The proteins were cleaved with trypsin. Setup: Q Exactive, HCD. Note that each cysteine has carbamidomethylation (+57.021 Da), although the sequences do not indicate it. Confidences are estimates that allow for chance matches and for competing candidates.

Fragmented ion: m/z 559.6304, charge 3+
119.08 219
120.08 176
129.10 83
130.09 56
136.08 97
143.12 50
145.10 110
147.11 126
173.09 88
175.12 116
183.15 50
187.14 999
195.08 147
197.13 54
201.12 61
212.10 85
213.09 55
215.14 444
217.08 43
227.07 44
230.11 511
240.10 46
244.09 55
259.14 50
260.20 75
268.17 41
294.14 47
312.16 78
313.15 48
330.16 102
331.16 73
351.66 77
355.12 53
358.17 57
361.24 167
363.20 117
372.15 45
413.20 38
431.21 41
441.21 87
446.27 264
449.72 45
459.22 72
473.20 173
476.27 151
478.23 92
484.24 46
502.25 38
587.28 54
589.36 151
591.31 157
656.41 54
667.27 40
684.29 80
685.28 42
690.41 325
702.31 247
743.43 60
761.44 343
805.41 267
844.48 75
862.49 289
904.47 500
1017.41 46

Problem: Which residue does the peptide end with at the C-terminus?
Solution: Lysine, written K.

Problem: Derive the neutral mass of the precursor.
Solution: 1675.869 Da, obtained as 3 × (m/z − 1.00728).

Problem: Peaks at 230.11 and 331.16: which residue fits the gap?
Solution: The observed gap, 101.05, agrees with the residue mass of threonine (T), 101.05.

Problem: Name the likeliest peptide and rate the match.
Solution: TQTQQDLTATLDTLK, 99%

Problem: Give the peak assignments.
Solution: 129.10 y1-H2O; 130.09 y1-NH3; 147.11 y1; 212.10 b2-H2O; 213.09 b2-NH3; 230.11 b2; 260.20 y2; 312.16 internal-DLT-H2O; 313.15 b3-H2O; 330.16 internal-DLT; 331.16 b3; 358.17 internal-QTQ; 361.24 y3; 372.15 internal-QQD; 431.21 internal-TLDT; 441.21 b4-H2O; 459.22 b4; 473.20 internal-TQQD; 476.27 y4; 587.28 b5; 589.36 y5; 684.29 b6-H2O; 685.28 b6-NH3; 690.41 y6; 702.31 b6; 743.43 y7-H2O; 761.44 y7; 844.48 y8-H2O; 862.49 y8
Probably mixed in: TIVDVLDSTR (2+, m/z 559.81): 175.12 y1; 215.14 b2; 363.20 y3; 478.23 y4; 591.31 y5; 805.41 y7; 904.47 y8